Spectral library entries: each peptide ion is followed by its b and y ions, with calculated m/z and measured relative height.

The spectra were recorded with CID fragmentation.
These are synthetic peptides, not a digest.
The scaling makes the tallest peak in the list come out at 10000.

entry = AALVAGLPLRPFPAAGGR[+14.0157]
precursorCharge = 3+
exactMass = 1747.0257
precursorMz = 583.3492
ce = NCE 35
Mass,Height,label
661.888,10000,y(13)^2
697.407,8599,y(14)^2
746.941,6401,y(15)^2
576.835,5000,y(11)^2
426.271,4500,b(5)
596.377,2400,b(7)
355.234,2300,b(4)
633.378,2300,y(12)^2
256.166,1500,b(3)
803.483,900,y(16)^2
483.293,700,b(6)
786.426,700,y(8)
481.811,600,b(10)^2
542.305,600,y(6)
603.872,600,b(12)^2
471.767,400,y(9)^2
271.656,200,y(6)^2
393.716,200,y(8)^2
723.435,100,b(15)^2
$$$$

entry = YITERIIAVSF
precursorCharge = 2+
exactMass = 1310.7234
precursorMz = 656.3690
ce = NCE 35
Mass,Height,label
1059.620,10000,b(9)
253.118,6099,y(2)
889.514,3899,b(7)
530.313,2700,b(9)^2
573.830,2600,b(10)^2
960.551,1700,b(8)
423.224,1500,y(4)
480.779,800,b(8)^2
352.187,600,y(3)
378.202,600,b(3)
776.430,500,b(6)
536.308,400,y(5)
1146.652,300,b(10)
277.155,200,b(2)
507.245,200,b(4)
934.536,200,y(8)
805.493,100,y(7)
$$$$

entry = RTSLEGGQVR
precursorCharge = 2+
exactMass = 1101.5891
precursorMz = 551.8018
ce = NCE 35
Mass,Height,label
516.289,10000,y(5)
587.315,8750,b(5)
928.485,7500,b(9)
946.495,5835,y(9)
829.416,5415,b(8)
175.119,2917,y(1)
845.448,2917,y(8)
458.272,1666,b(4)
644.336,1666,b(6)
645.331,1666,y(6)
459.267,1250,y(4)
701.358,1250,b(7)
464.746,833,b(9)^2
758.416,833,y(7)
258.156,417,b(2)
345.188,417,b(3)
$$$$

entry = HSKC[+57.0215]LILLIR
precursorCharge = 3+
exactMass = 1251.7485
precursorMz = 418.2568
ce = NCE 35
Mass,Height,label
514.371,10000,y(4)
370.200,4500,b(6)^2
401.287,4399,y(3)
558.352,2400,y(9)^2
627.455,2000,y(5)
313.658,1801,b(5)^2
370.773,1600,y(6)^2
288.203,1500,y(2)
626.308,800,b(5)
426.742,700,b(7)^2
483.284,500,b(8)^2
739.392,500,b(6)
175.119,400,y(1)
225.098,400,b(2)
513.224,400,b(4)
740.539,400,y(6)
257.689,300,y(4)^2
353.193,300,b(3)
450.789,200,y(7)^2
201.147,100,y(3)^2
539.826,100,b(9)^2
$$$$

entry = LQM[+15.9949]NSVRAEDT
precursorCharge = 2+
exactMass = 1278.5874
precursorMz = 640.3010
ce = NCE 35
Mass,Height,label
580.772,10000,b(10)^2
591.273,6001,y(5)
1038.452,3501,y(9)
523.258,3301,b(9)^2
242.150,1300,b(2)
845.430,1200,b(7)
1045.510,1100,b(9)
891.417,1000,y(8)
583.759,800,y(10)^2
690.342,800,y(6)
519.730,700,y(9)^2
590.260,700,b(5)
689.329,600,b(6)
777.374,600,y(7)
916.467,600,b(8)
235.092,400,y(2)
435.172,400,y(4)
389.185,300,b(3)
458.737,300,b(8)^2
503.228,300,b(4)
345.674,200,y(6)^2
$$$$

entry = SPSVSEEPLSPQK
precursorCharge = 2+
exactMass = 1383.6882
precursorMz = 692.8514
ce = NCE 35
Mass,Height,label
1014.510,10000,y(9)
669.393,5801,y(6)
372.224,3101,y(3)
927.478,2800,y(8)
1013.479,2700,b(10)
798.436,2600,y(7)
459.256,1801,y(4)
716.310,1801,b(7)
649.335,1200,y(12)^2
926.447,1200,b(9)
1113.579,1100,y(10)
1200.611,1100,y(11)
335.200,900,y(6)^2
371.193,700,b(4)
587.267,700,b(6)
458.225,500,b(5)
600.809,500,y(11)^2
1238.590,400,b(12)
272.124,300,b(3)
507.759,300,y(9)^2
572.340,200,y(5)
275.171,100,y(2)
813.362,100,b(8)
$$$$

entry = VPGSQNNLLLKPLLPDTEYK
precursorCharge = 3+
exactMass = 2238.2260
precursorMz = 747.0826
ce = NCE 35
Mass,Height,label
1075.567,10000,y(9)
1022.060,5000,y(18)^2
1036.579,3666,b(10)
850.491,2166,b(16)^2
923.495,2000,b(9)
538.287,1833,y(9)^2
540.266,1833,y(4)
752.346,1833,y(6)
602.335,1500,y(10)^2
965.536,1500,b(18)^2
715.419,1333,y(12)^2
865.430,1333,y(7)
1070.586,1333,y(19)^2
810.410,1167,b(8)
310.176,1000,y(2)
697.326,1000,b(7)
950.033,1000,y(16)^2
993.549,1000,y(17)^2
1047.068,1000,b(19)^2
631.367,833,b(12)^2
1164.674,833,b(11)
886.004,667,y(15)^2
978.514,667,y(8)
655.293,500,y(5)
658.877,500,y(11)^2
828.982,500,y(14)^2
341.182,333,b(4)
582.840,333,b(11)^2
583.283,333,b(6)
687.909,333,b(13)^2
771.961,333,y(13)^2
792.977,333,b(15)^2
901.015,333,b(17)^2
1203.662,333,y(10)
439.219,167,y(3)
469.241,167,b(5)
1316.746,167,y(11)
$$$$

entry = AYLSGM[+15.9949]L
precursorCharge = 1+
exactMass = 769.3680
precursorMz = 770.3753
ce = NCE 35
Mass,Height,label
536.275,10000,y(5)
639.281,9800,b(6)
423.191,5698,y(4)
279.137,1801,y(2)
435.224,1801,b(4)
336.159,1600,y(3)
492.245,1600,b(5)
699.338,300,y(6)
348.192,100,b(3)
$$$$

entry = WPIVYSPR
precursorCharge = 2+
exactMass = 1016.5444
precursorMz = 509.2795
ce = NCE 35
Mass,Height,label
621.336,10000,y(5)
734.420,9399,y(6)
416.240,7900,y(7)^2
522.267,7300,y(4)
831.472,6802,y(7)
397.223,3201,b(3)
359.204,2200,y(3)
284.139,2000,b(2)
496.292,2000,b(4)
272.172,1300,y(2)
367.713,500,y(6)^2
659.355,500,b(5)
175.119,200,y(1)
311.171,100,y(5)^2
746.387,100,b(6)
$$$$

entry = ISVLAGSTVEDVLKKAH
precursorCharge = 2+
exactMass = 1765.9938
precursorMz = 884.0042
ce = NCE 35
Mass,Height,label
1283.695,10000,y(12)
806.469,9902,b(16)^2
734.412,5698,y(14)^2
1354.733,5400,y(13)
939.526,5098,y(8)
1284.705,5000,b(13)
810.483,4800,y(7)
783.946,4700,y(15)^2
1611.932,4700,b(16)
695.456,4399,y(6)
1139.642,3899,y(10)
1038.594,3401,y(9)
1226.674,3401,y(11)
1540.895,3401,b(15)
677.870,2900,y(13)^2
827.462,2800,y(16)^2
483.304,2100,y(4)
596.388,2000,y(5)
642.351,2000,y(12)^2
1072.552,1899,b(11)
770.951,1801,b(15)^2
355.209,1700,y(3)
1467.817,1100,y(14)
300.192,900,b(3)
484.313,900,b(5)
1412.800,900,b(14)
828.483,800,b(9)
957.525,800,b(10)
1171.620,800,b(12)
413.276,600,b(4)
706.903,600,b(14)^2
541.334,500,b(6)
613.841,500,y(11)^2
628.366,500,b(7)
729.414,500,b(8)
570.325,300,y(10)^2
470.267,200,y(8)^2
519.801,100,y(9)^2
1566.885,100,y(15)
$$$$

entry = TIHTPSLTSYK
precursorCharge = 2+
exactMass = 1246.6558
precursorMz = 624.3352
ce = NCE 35
Mass,Height,label
517.269,10000,y(9)^2
795.425,4700,y(7)
896.472,3101,y(8)
352.198,1200,b(3)
453.246,1200,b(4)
1033.531,1100,y(9)
397.208,200,y(3)
498.256,200,y(4)
550.298,200,b(5)
573.811,200,y(10)^2
1101.557,200,b(10)
$$$$

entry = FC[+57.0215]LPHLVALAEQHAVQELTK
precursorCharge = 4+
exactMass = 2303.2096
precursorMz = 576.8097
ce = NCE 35
Mass,Height,label
719.388,10000,y(13)^2
666.377,6802,y(18)^3
768.923,6001,y(14)^2
596.332,4800,y(16)^3
628.683,4099,y(17)^3
720.042,3501,b(19)^3
825.465,1899,y(15)^2
627.328,1801,y(11)^2
683.870,1801,y(12)^2
384.697,1700,b(6)^2
655.302,1600,b(5)
518.243,1500,b(4)
328.155,1400,b(5)^2
308.106,1300,b(2)
527.288,900,y(9)^2
506.262,800,b(13)^3
717.414,800,y(6)
788.451,800,y(7)
434.231,700,b(7)^2
529.942,700,b(14)^3
942.521,700,y(17)^2
421.190,600,b(3)
463.259,600,y(8)^2
469.749,500,b(8)^2
893.994,500,y(16)^2
309.676,300,y(5)^2
550.646,300,y(15)^3
561.810,300,b(10)^2
591.809,300,y(10)^2
618.346,300,y(5)
626.331,300,b(11)^2
925.510,300,y(8)
972.493,300,b(17)^2
361.245,200,y(3)
456.249,200,y(12)^3
490.287,200,y(4)
512.951,200,y(14)^3
526.292,200,b(9)^2
562.964,200,b(15)^3
605.651,200,b(16)^3
843.943,200,b(15)^2
867.455,200,b(7)
938.492,200,b(8)
248.160,100,y(2)
690.361,100,b(12)^2
1051.576,100,b(9)
$$$$

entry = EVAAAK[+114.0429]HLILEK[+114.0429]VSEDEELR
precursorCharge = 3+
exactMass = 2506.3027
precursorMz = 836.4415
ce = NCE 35
Mass,Height,label
877.390,10000,y(7)
976.458,4700,y(8)
815.967,3501,b(13)^2
1160.679,2900,b(10)
1140.103,2800,y(18)^2
730.865,2600,y(11)^2
790.358,2500,y(6)
661.315,2000,y(5)
1047.595,2000,b(9)
1069.066,1899,y(16)^2
609.802,1700,y(9)^2
766.433,1400,b(12)^2
1033.547,1400,y(15)^2
546.288,1300,y(4)
981.518,1200,b(16)^2
1289.721,1200,b(11)
859.483,1100,b(14)^2
912.479,1100,y(14)^2
924.005,1100,b(15)^2
1104.585,1100,y(17)^2
1218.596,1100,y(9)
288.203,1000,y(2)
342.687,900,b(6)^2
1167.103,900,b(19)^2
645.364,800,b(11)^2
787.407,800,y(12)^2
1110.561,800,b(18)^2
674.323,700,y(10)^2
411.217,600,b(7)^2
934.510,600,b(8)
1046.039,600,b(17)^2
417.246,500,y(3)
821.426,500,b(7)
1460.723,500,y(11)
580.843,400,b(10)^2
1347.639,400,y(10)
300.155,200,b(3)
371.193,200,b(4)
442.230,200,b(5)
467.759,200,b(8)^2
524.301,200,b(9)^2
684.367,200,b(6)
843.949,200,y(13)^2
1189.637,200,y(19)^2
488.733,100,y(8)^2
$$$$

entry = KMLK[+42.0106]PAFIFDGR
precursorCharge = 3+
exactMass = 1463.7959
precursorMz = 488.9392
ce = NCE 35
Mass,Height,label
429.749,10000,b(7)^2
607.320,5801,y(5)
543.332,5000,b(4)
232.140,3301,y(2)
494.236,3301,y(4)
858.491,2800,b(7)
304.164,2600,y(5)^2
356.215,2100,b(6)^2
347.167,2000,y(3)
559.825,1801,b(9)^2
754.388,1801,y(6)
711.422,1700,b(6)
461.743,1200,y(8)^2
320.696,1100,b(5)^2
377.698,1100,y(6)^2
247.622,800,y(4)^2
971.575,500,b(8)
373.227,400,b(3)
617.339,400,b(10)^2
546.795,300,y(9)^2
272.170,200,b(4)^2
668.858,200,y(11)^2
$$$$